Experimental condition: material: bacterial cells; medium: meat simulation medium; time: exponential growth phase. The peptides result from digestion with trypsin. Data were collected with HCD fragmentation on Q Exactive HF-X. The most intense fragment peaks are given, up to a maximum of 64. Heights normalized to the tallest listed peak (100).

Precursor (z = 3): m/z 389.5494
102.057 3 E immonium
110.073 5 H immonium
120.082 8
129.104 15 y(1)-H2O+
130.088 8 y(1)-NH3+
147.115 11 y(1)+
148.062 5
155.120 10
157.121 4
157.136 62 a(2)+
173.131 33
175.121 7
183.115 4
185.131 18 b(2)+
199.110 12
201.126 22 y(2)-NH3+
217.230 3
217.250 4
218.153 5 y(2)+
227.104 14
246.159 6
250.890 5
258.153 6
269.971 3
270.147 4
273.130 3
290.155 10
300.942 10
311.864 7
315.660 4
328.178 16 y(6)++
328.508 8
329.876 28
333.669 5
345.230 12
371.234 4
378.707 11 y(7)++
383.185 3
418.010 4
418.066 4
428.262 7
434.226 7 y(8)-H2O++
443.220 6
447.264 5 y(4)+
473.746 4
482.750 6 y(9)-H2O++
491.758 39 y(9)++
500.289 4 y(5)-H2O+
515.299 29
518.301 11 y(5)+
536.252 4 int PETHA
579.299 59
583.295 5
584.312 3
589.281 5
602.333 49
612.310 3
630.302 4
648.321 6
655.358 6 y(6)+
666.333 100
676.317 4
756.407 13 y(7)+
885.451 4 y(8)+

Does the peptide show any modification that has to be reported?
No, nothing to report.

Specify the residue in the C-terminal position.
Residue: lysine (K).

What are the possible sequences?
ALPETHATQAK
Reliability: 99%

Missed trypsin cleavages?
Count: 0.

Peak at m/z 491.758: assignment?
For m/z 491.758, the assignment is y(9)++: the last 9 residues (PETHATQAK), charge 2+.